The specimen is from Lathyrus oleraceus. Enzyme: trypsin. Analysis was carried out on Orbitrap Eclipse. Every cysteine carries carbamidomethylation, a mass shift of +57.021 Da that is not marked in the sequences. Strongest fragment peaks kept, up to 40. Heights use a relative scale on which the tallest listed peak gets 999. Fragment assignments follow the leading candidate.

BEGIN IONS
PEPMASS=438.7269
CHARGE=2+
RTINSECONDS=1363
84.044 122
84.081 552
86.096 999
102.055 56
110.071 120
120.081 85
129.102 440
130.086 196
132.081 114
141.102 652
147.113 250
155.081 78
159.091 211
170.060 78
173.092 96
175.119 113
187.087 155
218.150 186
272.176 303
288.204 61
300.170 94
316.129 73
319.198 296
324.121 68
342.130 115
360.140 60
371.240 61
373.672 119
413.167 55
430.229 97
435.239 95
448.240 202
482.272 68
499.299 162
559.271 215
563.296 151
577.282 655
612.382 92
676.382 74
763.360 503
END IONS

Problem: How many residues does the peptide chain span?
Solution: Length: 7 residues.

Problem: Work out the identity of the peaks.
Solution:
84.044 immonium E-H2O
84.081 immonium K-NH3
86.096 immonium L/I
102.055 immonium E
129.102 y1-H2O
130.086 y1-NH3
147.113 y1
155.081 TA-H2O internal
159.091 immonium W
173.092 TA internal
218.150 y2
272.176 a2
300.170 b2
316.129 WE internal
319.198 y3
342.130 EET-H2O internal
360.140 EET internal
373.672 y6-NH3^2
430.229 y4-H2O
448.240 y4
559.271 y5-H2O
577.282 y5
763.360 y6

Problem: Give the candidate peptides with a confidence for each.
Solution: LWEETAK
Certainty: very strong

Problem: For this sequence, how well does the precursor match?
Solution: Referenced to the computed m/z of 438.7267, the error is +0.4 ppm.

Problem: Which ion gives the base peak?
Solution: You are looking at immonium L/I at m/z 86.096, which corresponds to the immonium ion of leucine or isoleucine.

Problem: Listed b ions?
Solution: b2.